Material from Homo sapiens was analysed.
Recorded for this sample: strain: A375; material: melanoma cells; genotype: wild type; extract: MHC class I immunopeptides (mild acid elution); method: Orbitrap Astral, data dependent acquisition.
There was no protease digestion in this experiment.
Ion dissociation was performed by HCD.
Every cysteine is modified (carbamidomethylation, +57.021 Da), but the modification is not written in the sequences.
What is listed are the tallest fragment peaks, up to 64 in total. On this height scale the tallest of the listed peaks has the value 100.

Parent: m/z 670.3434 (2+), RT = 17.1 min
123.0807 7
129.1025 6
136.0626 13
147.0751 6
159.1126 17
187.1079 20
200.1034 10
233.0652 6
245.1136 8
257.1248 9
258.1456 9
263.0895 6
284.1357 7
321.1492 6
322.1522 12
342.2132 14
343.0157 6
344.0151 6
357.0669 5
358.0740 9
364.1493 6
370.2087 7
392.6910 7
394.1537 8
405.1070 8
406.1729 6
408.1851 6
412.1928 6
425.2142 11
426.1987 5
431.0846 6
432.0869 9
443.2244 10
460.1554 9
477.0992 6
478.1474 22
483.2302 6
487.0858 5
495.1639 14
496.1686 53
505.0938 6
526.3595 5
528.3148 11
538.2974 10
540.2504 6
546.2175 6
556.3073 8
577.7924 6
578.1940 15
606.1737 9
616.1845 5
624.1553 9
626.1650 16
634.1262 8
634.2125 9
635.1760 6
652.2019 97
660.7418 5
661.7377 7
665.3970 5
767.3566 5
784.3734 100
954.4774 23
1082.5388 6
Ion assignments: y1 (147.0751) | a2 (159.1126) | b2 (187.1079) | internal AQG (257.1248) | b3 (258.1456) | y2 (284.1357) | internal AQGI (370.2087) | y6(2+) (392.6910) | y3 (412.1928) | b5-H2O (425.2142) | b5-NH3 (426.1987) | b5 (443.2244) | a6 (528.3148) | b6-H2O (538.2974) | y4 (540.2504) | b6 (556.3073) | y6-NH3 (767.3566) | y6 (784.3734) | y8 (954.4774) | y9 (1082.5388)
Shortlist:
- SVAQGIPFQQHQ: 99%
Modifications: none
Formula: C59H90N18O18
Theoretical neutral mass: 1338.6680 Da
Intensity explained: 37%
Bonds covered: 9 of 11
Protein match: Alpha-N-acetylglucosaminidase (NAGLU, P54802)
Location: 685-696
Organism: Homo sapiens